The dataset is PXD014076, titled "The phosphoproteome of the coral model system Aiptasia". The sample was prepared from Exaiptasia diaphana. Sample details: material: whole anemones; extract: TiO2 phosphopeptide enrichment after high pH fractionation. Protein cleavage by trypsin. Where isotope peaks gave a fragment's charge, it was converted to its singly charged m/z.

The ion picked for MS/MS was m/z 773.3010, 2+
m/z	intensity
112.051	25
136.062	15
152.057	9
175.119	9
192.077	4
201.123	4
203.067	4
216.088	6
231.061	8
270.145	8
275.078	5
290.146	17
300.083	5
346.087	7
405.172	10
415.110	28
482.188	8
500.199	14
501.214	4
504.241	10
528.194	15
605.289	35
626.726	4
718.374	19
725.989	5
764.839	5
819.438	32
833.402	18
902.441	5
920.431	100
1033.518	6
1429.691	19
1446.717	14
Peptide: DDDS(+79.97)ISDITVDDR, probability 0.99
Mods: phosphorylation on S4; Precursor mass error: -0.3 ppm; Share of listed intensity explained: 61%; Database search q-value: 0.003; From protein: Uncharacterized protein (A0A913YQ93); Neutral mass: 1544.587 Da; Residues whose order the peaks leave open: none
Peak assignments:
ion	m/z
y8	920.431
y5	605.289
b4-H3PO4	415.110
y6	718.374
y7	833.402
y2	290.146
b5-H3PO4	528.194
y4	504.241
y3	405.172
y1	175.119
b2	231.061
b3	346.087
y9	1033.518
internal-IS	201.123
a2	203.067